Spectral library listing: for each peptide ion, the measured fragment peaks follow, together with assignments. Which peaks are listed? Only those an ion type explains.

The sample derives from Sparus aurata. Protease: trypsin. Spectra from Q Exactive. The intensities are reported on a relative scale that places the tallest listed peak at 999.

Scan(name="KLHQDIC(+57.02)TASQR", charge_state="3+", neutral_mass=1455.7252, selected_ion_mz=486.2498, masses=np.array([101.071,110.071,133.042,175.118,303.154,311.667,359.202,381.150,390.208,461.245,562.292,622.327,722.321,735.412]), heights=np.array([322,748,632,841,411,510,195,184,594,682,999,449,758,175]), ion=["Imm-Q","Imm-H","Imm-C(cam)","y1+","b5-NH3++","b5++","b6-H2O++","int(HQD)","y3+","y4+","y5+","b5+","y6+","b6+"])
Match confidence: 99%

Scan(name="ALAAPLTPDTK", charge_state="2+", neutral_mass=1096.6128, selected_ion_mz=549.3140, masses=np.array([84.081,86.096,88.039,129.101,130.085,147.112,157.132,185.127,248.159,256.164,460.237,771.420]), heights=np.array([542,999,59,570,268,483,233,258,114,238,135,169]), ion=["Imm-K-NH3","Imm-L/I","Imm-D","y1-H2O+","y1-NH3+","y1+","a2+","b2+","y2+","b3+","y4+","y7+"])
Match confidence: 99%

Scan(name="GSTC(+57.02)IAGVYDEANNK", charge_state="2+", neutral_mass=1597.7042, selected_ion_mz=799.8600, masses=np.array([129.102,133.042,136.075,145.060,147.112,228.097,244.074,246.126,261.154,262.084,274.120,297.118,315.128,345.157,358.171,375.167,375.196,388.126,406.137,408.138,446.233,501.210,575.275,690.301,853.363,952.432,992.428,1009.453,1063.466,1080.490,1193.574,1353.603]), heights=np.array([161,417,350,59,78,161,55,273,100,172,163,236,143,71,69,78,258,130,114,55,287,54,228,212,566,128,53,810,104,999,215,54]), ion=["y1-H2O+","Imm-C(cam)","Imm-Y","b2+","y1+","b3-H2O+","int(TC(+57.02)-H2O)","int(C(+57.02)I-CO)","y2+","int(TC(+57.02))","int(C(+57.02)I)","int(EAN-H2O)","int(EAN)","int(C(+57.02)IA)","y3-NH3+","int(TC(+57.02)I)","y3+","b4-H2O+","b4+","int(YDE)","y4+","b5-H2O+","y5+","y6+","y7+","y8+","y9-NH3+","y9+","y10-NH3+","y10+","y11+","y12+"])
Match confidence: 99%